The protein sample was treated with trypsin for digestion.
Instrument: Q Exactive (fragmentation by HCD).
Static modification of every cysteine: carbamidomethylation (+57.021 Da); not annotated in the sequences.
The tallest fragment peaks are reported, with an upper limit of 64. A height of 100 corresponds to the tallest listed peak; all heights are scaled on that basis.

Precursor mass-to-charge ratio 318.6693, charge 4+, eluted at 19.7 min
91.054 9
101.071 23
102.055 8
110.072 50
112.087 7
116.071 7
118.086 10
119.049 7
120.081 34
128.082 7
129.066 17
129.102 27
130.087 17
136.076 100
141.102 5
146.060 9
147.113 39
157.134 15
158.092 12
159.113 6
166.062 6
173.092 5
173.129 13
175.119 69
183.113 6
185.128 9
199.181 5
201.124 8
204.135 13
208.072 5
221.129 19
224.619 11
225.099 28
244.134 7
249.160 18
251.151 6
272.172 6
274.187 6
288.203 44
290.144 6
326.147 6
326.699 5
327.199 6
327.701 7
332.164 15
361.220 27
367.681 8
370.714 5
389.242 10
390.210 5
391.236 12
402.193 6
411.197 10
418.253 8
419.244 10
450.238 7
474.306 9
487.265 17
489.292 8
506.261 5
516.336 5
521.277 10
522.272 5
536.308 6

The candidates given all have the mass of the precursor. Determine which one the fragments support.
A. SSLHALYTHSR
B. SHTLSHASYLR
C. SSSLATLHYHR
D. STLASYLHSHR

SHTLSHASYLR, option B. b and y ions matched in the spectrum: 2 for A, 7 for B, 1 for C and 1 for D.

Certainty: almost certain
Marked peaks: 110.072 imm H, 112.087 imm R-NH3, 136.076 imm Y, 158.092 y1-NH3, 175.119 y1, 225.099 b2, 288.203 y2, 326.147 b3, 332.164 b6++, 367.681 b7++, 402.193 b8-H2O++, 411.197 b8++, 521.277 y4-NH3